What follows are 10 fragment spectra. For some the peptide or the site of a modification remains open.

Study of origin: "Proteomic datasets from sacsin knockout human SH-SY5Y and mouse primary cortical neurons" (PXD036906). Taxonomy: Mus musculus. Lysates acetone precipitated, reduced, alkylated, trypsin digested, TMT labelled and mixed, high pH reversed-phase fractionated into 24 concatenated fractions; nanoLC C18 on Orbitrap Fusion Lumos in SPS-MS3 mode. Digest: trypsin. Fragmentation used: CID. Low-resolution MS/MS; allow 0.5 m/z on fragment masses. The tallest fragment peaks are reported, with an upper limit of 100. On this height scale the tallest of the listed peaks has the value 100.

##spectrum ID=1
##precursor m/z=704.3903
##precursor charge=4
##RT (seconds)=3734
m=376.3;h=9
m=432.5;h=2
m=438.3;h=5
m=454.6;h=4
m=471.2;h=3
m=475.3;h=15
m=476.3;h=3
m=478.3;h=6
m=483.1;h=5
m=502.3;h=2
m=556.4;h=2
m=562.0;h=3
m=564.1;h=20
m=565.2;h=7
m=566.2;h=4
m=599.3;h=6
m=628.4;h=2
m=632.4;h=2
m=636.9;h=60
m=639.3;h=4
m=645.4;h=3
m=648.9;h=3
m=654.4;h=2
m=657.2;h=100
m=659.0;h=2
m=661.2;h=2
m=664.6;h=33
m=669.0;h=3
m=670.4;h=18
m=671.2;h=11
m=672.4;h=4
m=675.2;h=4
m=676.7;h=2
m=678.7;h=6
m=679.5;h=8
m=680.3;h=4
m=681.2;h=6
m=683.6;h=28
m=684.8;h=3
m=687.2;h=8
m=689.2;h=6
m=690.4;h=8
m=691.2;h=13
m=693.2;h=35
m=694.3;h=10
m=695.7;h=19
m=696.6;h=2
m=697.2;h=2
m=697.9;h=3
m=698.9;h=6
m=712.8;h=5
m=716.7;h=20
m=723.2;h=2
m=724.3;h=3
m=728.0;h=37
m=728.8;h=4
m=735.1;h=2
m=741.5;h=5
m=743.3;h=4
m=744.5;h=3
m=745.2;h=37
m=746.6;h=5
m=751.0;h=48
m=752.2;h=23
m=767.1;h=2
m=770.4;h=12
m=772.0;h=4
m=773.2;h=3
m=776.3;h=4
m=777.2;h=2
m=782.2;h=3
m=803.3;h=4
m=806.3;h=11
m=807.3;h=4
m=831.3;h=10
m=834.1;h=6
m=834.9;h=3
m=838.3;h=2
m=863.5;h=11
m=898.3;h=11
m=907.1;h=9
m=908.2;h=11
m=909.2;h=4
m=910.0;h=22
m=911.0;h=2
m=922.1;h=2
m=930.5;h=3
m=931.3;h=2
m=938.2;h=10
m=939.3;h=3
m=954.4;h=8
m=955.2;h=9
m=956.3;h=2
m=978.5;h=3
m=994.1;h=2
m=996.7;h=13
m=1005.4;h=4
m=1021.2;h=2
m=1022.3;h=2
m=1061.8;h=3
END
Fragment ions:
ion	m/z
y4+	564.1
y5+	693.2
y6+	806.3
y7+	907.1
y12++	752.2
b2+	471.2
b3+	599.3
b6+	955.2
b7++	657.2
b11++	898.3
y4+ isotope	565.2
y5+ isotope	694.3
y6+ isotope	807.3
b6+ isotope	956.3
Best candidate: [TMT6plex]-LQQENLK[TMT6plex]PQEQLTLEPYER, 0.99
Formula: C119[13C]8H206N30[15N]2O39
Neutral mass: 2813.532 Da

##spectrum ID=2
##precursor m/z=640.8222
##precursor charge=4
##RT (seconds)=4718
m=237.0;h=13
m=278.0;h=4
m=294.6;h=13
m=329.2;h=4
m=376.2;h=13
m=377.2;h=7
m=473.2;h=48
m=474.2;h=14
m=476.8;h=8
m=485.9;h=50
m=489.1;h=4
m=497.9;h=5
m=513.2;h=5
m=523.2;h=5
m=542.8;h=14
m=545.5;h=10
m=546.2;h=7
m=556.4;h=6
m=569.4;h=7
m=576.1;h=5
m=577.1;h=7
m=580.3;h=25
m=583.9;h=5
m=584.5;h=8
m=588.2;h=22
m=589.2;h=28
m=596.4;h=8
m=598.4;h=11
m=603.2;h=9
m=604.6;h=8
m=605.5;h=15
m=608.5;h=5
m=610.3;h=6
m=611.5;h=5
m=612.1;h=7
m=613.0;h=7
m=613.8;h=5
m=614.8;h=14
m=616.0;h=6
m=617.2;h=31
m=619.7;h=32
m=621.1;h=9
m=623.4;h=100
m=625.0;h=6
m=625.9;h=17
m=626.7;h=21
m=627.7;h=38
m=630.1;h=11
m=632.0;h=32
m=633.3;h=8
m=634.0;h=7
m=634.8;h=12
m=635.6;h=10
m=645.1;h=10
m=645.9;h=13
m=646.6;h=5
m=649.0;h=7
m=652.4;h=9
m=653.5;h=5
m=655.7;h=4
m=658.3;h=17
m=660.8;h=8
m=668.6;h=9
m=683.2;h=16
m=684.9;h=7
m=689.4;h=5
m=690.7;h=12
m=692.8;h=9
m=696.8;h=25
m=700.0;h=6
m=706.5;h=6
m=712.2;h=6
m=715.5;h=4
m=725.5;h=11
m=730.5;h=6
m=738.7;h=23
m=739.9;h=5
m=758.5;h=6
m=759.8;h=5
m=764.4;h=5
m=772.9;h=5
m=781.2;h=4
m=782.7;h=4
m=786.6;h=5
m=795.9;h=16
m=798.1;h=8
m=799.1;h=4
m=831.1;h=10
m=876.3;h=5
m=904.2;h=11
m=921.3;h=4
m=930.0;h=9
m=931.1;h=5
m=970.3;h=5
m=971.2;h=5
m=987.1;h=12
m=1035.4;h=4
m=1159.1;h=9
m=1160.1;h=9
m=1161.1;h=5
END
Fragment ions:
ion	m/z
y1+	376.2
y2+	473.2
y2++	237.0
y3+	588.2
y3++	294.6
y5+	758.5
y7++	485.9
y8++	542.8
y10++	692.8
y12++	764.4
y15++	930.0
b2+	489.1
b3+	546.2
b4+	645.1
b10++	589.2
b11++	645.9
b12++	738.7
b13++	795.9
b17++	987.1
b10-H2O++	580.3
a4+	617.2
y2+ isotope	474.2
Best candidate: [TMT6plex]-C[Carbamidomethyl]VGVGESDGSIWNPDGIDPK[TMT6plex], 0.99
Formula: C105[13C]8H176N26[15N]2O37S
Neutral mass: 2559.260 Da

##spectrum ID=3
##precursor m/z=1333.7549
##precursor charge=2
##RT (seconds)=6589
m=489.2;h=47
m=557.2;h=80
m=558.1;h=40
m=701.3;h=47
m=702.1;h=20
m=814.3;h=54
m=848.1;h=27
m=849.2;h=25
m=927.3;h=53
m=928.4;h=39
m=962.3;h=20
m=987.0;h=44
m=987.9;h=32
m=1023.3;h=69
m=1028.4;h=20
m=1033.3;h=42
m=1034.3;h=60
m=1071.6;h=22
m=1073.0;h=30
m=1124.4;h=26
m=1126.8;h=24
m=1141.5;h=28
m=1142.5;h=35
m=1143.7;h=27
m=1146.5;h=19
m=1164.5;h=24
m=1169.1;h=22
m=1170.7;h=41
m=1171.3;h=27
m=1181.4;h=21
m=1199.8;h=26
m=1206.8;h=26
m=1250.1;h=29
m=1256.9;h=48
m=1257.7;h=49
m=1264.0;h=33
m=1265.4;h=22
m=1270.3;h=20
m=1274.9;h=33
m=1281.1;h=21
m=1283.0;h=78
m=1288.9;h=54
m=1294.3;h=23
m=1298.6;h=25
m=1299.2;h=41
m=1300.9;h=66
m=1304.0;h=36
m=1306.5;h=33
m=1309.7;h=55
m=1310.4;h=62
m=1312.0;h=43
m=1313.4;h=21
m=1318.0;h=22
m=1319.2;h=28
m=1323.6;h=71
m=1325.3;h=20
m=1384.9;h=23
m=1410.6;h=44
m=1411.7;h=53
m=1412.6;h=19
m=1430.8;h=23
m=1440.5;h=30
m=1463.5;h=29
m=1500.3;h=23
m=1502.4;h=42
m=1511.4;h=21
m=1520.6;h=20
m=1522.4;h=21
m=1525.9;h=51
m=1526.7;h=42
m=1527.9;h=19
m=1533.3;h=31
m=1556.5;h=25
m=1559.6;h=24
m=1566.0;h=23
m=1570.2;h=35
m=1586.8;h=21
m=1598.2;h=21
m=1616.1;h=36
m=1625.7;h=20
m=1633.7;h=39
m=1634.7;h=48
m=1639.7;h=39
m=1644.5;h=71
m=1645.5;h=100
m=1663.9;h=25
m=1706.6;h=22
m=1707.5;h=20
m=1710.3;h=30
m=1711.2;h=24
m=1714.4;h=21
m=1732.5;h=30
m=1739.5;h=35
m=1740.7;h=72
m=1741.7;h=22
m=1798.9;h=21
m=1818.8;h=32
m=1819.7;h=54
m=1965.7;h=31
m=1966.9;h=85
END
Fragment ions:
ion	m/z
y2+	489.2
y7+	1033.3
y8+	1146.5
y9+	1309.7
y10+	1410.6
y11+	1525.9
b3+	557.2
b6+	814.3
b8+	1028.4
b9+	1141.5
b12+	1520.6
b13+	1633.7
b15+	1818.8
y4+ or b5+	701.3
b7+ or y14++	927.3
y11+ isotope	1526.7
b13+ isotope	1634.7
Best candidate: [TMT6plex]-LVDGSLLTLDTYLGQFPDIK[TMT6plex], 0.99
Formula: C118[13C]8H202N24[15N]2O36
Neutral mass: 2665.495 Da

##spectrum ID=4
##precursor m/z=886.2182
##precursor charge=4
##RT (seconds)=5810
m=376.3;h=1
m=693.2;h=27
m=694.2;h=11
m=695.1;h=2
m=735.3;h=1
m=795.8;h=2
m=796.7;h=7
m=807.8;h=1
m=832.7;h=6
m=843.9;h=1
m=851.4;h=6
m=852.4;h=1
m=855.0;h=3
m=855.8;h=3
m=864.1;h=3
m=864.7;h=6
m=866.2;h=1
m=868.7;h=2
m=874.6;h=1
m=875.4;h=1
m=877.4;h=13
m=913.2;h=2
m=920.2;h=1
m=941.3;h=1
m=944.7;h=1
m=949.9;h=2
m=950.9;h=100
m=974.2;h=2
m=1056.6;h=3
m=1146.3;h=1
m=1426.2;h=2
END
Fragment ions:
ion	m/z
y4+	693.2
b14++	832.7
b17++	974.2
b26+++	950.9
y4+ isotope	694.2
Best candidate: [TMT6plex]-QQGAGDLC[Carbamidomethyl]PSHLVAPADLGSSLFANIPGYK[TMT6plex], 0.90
Formula: C152[13C]8H251N39[15N]2O47S
Neutral mass: 3540.844 Da

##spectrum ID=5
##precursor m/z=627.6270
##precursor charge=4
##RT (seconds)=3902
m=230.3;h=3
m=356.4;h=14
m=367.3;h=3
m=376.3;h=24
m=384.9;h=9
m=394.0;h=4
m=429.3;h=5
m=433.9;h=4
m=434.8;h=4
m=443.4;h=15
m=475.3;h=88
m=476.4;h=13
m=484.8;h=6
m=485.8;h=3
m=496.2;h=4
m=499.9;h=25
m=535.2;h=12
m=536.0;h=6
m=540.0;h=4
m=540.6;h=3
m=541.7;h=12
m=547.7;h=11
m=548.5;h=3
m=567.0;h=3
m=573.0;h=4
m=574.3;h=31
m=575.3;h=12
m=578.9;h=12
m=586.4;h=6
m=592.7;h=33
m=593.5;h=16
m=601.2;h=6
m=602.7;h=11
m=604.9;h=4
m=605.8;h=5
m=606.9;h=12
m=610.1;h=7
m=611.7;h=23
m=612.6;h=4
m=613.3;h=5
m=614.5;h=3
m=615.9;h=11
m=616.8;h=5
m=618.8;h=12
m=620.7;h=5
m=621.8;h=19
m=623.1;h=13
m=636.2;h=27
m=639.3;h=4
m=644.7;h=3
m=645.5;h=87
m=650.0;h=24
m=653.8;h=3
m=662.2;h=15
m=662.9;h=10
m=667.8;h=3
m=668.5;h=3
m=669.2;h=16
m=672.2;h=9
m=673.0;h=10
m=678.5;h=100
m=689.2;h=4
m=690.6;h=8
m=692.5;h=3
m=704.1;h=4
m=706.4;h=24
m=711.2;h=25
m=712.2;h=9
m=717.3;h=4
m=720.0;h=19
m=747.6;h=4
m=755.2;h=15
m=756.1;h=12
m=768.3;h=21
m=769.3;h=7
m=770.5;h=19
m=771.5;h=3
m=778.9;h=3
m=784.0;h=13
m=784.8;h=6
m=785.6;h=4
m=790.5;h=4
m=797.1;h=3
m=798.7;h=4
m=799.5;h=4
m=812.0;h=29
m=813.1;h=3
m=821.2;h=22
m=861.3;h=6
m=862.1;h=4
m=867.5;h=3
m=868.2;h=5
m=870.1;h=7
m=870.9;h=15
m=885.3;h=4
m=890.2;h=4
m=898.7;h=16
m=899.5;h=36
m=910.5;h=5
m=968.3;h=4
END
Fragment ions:
ion	m/z
y1+	376.3
y2+	475.3
y3+	574.3
y4++	356.4
y5+	768.3
y11++	662.2
y12++	720.0
y13++	755.2
y14+++	541.7
b4+	689.2
b6+	885.3
b6++	443.4
b7++	499.9
b8++	535.2
b9++	592.7
b11++	650.0
b12++	706.4
b13++	770.5
b14++	821.2
b15++	870.9
b16++	899.5
b17+++	645.5
b18+++	678.5
y14++ or b14-H2O++	812.0
y2+ isotope	476.4
y3+ isotope	575.3
Best candidate: [TMT6plex]-RFGVPVIADGGIQTVGHVVK[TMT6plex], 0.99
Formula: C109[13C]8H193N29[15N]2O29
Neutral mass: 2506.479 Da

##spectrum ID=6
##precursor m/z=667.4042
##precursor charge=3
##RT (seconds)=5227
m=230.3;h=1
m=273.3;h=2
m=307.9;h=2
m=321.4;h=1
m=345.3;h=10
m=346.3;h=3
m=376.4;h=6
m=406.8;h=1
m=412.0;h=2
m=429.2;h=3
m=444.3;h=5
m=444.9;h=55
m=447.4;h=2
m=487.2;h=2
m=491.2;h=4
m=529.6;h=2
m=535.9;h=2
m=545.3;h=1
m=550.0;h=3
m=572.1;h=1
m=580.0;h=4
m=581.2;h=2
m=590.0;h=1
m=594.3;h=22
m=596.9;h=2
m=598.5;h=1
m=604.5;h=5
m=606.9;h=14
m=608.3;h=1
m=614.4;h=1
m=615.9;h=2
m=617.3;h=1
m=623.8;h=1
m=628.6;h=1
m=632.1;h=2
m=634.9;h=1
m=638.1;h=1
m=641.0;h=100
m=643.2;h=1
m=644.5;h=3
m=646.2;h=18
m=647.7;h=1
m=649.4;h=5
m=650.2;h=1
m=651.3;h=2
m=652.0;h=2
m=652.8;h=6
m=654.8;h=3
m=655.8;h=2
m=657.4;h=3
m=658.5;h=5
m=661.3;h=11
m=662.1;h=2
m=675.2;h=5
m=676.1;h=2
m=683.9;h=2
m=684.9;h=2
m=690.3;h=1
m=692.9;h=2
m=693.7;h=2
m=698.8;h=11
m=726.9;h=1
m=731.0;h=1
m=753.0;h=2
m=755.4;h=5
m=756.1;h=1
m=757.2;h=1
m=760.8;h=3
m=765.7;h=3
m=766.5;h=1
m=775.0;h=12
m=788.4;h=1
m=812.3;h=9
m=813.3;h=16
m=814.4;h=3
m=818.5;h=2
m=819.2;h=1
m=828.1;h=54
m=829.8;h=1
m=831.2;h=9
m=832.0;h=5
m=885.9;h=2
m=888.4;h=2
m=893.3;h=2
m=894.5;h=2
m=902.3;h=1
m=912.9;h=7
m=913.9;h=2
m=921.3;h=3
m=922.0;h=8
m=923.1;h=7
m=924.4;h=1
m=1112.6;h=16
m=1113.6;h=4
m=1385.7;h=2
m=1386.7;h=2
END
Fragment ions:
ion	m/z
y1+	376.4
y2+	491.2
y3+	604.5
y4+	675.2
y8+	1112.6
b4+	888.4
b4++	444.9
b6++	550.0
b7++	606.9
b9++	698.8
b11++	813.3
y4-H2O+	657.4
y4+ isotope	676.1
y8+ isotope	1113.6
Best candidate: [TMT6plex]-EK[TMT6plex]GDPLNIAIDK[TMT6plex], 0.99
Formula: C81[13C]12H157N18[15N]3O26
Neutral mass: 1999.191 Da

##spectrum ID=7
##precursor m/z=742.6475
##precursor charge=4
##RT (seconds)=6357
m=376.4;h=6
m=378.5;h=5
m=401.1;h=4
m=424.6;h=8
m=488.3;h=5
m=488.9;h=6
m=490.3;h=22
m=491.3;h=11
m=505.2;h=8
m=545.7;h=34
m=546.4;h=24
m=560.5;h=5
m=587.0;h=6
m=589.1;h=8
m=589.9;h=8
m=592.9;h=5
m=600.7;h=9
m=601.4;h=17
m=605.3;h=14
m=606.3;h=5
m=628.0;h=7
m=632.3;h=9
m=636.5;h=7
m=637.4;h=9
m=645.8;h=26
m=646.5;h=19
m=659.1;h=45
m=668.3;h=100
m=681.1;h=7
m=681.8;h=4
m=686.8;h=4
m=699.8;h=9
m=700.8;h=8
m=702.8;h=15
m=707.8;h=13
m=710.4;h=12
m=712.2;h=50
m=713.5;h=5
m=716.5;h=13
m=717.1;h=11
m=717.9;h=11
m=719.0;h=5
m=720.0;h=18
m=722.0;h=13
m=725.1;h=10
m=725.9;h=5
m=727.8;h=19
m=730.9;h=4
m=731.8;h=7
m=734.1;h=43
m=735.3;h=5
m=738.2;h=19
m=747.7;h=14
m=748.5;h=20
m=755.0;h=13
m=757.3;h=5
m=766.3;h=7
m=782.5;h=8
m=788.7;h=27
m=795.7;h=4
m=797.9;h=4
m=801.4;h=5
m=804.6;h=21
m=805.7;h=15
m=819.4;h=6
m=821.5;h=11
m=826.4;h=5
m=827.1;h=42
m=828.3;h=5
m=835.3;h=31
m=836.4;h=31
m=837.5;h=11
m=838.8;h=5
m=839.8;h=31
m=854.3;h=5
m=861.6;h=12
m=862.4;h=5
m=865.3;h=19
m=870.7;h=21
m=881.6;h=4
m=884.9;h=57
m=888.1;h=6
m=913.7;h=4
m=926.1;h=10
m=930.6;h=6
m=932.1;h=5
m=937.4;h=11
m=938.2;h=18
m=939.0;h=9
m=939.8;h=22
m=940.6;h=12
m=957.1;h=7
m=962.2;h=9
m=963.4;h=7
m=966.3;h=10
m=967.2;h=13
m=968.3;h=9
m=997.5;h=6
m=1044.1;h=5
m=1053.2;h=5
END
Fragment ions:
ion	m/z
y2+	490.3
y3+	605.3
y4+	734.1
y5+	835.3
y6+	966.3
y12++	839.8
b5++	545.7
b7++	645.8
b9++	747.7
b10++	804.6
b11++	884.9
a3+	819.4
parent-H2O++++	738.2
y3+ isotope	606.3
y4+ isotope	735.3
Best candidate: [TMT6plex]-K[TMT6plex]FIQDSIFGLC[Carbamidomethyl]PHMTEDNK[TMT6plex], 0.99
Formula: C124[13C]12H214N29[15N]3O37S2
Neutral mass: 2966.561 Da

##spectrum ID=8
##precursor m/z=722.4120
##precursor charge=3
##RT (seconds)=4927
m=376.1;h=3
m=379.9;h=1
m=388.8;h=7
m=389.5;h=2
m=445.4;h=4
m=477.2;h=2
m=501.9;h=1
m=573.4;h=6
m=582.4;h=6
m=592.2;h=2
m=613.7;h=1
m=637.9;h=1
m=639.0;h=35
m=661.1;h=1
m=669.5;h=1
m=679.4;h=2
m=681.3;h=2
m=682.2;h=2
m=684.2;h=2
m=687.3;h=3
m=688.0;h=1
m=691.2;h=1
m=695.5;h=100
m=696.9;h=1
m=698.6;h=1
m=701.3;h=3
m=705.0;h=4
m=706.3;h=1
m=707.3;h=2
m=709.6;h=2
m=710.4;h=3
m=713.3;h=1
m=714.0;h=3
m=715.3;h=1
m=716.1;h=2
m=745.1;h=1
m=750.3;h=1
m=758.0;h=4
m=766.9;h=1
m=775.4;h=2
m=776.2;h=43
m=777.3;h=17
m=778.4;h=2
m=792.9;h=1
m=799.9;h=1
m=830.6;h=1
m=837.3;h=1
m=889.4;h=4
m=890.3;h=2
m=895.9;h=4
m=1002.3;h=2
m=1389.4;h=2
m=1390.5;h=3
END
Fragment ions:
ion	m/z
y1+	376.1
y2+	477.2
y5+	776.2
y5++	388.8
y6++	445.4
b9++	582.4
b10++	639.0
b11++	695.5
b9-H2O++	573.4
y5+ isotope	777.3
Best candidate: [TMT6plex]-TFNVNTGSLLLPSDTK[TMT6plex], 0.99
Formula: C91[13C]8H163N21[15N]2O30
Neutral mass: 2164.214 Da

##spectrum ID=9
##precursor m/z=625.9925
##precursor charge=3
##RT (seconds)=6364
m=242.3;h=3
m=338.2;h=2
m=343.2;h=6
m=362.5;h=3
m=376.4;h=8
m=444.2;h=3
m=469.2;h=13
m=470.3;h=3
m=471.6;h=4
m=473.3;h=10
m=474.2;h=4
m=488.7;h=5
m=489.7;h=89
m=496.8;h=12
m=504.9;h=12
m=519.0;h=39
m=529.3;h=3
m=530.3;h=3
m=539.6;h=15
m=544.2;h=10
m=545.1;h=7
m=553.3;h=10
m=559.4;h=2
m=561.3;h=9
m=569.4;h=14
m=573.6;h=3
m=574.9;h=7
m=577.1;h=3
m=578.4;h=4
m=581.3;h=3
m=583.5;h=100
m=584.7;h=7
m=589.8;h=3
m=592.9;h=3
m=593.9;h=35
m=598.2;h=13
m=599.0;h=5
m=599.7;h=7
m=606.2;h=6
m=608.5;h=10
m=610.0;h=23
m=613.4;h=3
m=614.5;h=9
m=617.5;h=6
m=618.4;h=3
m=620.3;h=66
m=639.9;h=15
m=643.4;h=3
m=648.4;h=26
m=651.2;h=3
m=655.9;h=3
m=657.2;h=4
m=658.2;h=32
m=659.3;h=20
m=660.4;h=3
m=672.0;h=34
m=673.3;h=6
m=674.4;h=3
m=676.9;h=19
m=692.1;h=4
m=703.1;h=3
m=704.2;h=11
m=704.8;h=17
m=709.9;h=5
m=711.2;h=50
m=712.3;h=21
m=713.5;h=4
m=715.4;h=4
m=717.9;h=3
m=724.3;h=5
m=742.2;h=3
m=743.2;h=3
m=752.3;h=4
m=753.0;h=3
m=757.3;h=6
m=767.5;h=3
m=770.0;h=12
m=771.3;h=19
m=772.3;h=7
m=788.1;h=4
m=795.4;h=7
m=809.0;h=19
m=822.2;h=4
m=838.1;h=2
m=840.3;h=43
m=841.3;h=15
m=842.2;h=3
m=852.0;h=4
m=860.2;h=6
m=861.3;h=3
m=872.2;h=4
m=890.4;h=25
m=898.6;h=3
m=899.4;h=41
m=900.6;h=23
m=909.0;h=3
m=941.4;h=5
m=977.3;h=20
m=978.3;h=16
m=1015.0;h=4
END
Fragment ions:
ion	m/z
y3+	469.2
y4+	598.2
y5+	711.2
y6+	840.3
y7+	977.3
y7++	489.7
y8++	553.3
y9++	610.0
b1+	343.2
b3+	658.2
b4+	771.3
b5+	899.4
b6++	519.0
b7++	583.5
b8++	639.9
b9++	704.8
b10++	770.0
y8-H2O++	544.2
y3+ isotope	470.3
y5+ isotope	712.3
b4+ isotope	772.3
y6+ isotope	841.3
b5+ isotope	900.6
Best candidate: [TMT6plex]-LWELQHEIEMYR, 0.99
Formula: C83[13C]4H131N20[15N]O23S
Neutral mass: 1874.956 Da

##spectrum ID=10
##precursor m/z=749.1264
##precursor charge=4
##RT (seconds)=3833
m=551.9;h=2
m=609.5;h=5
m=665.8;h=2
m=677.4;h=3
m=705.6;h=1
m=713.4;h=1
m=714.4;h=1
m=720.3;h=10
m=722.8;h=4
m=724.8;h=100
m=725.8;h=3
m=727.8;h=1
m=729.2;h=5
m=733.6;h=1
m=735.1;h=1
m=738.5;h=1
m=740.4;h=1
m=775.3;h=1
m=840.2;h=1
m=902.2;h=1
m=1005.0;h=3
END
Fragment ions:
ion	m/z
b8++	609.5
b9++	665.8
parent-H3PO4++++	724.8
Best candidate: [TMT6plex]-RAWNTEDDLPVYLARPGSAAQT[Phospho]PR, 0.60; else [TMT6plex]-RAWNTEDDLPVYLARPGS[Phospho]AAQTPR, 0.25; else [TMT6plex]-RAWNTEDDLPVY[Phospho]LARPGSAAQTPR, 0.05
The doubt is over which residue is modified.
Neutral mass: 2992.476 Da